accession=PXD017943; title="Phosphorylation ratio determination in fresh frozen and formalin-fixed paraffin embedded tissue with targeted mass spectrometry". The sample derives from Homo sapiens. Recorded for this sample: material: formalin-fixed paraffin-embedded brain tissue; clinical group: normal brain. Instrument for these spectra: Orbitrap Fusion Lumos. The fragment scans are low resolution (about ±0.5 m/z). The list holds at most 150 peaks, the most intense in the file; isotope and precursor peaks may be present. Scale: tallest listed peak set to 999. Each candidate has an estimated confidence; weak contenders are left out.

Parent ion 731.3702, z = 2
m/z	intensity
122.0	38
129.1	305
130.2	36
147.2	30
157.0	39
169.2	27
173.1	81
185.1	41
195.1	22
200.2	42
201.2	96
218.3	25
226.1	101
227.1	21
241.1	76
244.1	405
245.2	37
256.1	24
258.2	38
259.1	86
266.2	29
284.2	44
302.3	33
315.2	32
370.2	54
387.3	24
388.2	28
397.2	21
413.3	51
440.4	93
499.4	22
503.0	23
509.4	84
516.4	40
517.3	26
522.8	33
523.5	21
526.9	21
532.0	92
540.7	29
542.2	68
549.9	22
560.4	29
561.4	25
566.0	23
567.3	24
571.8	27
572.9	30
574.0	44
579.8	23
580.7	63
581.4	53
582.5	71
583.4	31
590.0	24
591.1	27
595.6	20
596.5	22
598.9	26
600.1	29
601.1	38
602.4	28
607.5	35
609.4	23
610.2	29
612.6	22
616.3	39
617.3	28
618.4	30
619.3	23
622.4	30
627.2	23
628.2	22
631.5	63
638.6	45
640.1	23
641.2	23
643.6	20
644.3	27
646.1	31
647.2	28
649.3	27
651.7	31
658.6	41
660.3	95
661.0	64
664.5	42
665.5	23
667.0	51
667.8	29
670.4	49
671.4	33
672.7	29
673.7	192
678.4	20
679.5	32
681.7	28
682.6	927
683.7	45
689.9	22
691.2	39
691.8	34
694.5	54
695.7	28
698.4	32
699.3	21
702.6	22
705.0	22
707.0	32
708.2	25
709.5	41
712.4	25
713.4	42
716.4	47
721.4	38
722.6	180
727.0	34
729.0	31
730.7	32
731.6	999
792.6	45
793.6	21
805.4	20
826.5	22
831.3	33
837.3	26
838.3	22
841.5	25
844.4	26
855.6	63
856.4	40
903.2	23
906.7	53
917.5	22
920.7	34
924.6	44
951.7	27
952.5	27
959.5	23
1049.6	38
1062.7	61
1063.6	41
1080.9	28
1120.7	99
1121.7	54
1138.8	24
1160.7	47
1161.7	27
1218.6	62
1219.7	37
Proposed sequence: SPVEEKGKS[Phospho]PVPK, 0.99
Elemental formula: C61H105N16O23P | Calculated monoisotopic mass: 1460.7276 Da | Intensity explained: 35% | Cleavages seen: 8 of 12 | Measured neutral mass: 1460.726 Da | Order not shown by the fragments: S1-P2, E5-K6, G7-K8, P10-V11
Peak labels: 147.2 -> y(1) | 244.1 -> y(2) | 440.4 -> y(4) | 1049.6 -> y(9) | 185.1 -> b(2) | 284.2 -> b(3) | 413.3 -> b(4) | 670.4 -> b(6) | 855.6 -> b(8) | 1218.6 -> b(11) | 129.1 -> y(1)-H2O | 226.1 -> y(2)-H2O | 509.4 -> y(5)-H3PO4 | 694.5 -> y(7)-H3PO4 | 951.7 -> y(9)-H3PO4 | 266.2 -> b(3)-H2O | 924.6 -> b(9)-H3PO4 | 1120.7 -> b(11)-H3PO4 | 682.6 -> parent-H3PO4++ | 722.6 -> parent-H2O++ | 695.7 -> y(7)-H3PO4 isotope | 856.4 -> b(8) isotope | 1121.7 -> b(11)-H3PO4 isotope | 1219.7 -> b(11) isotope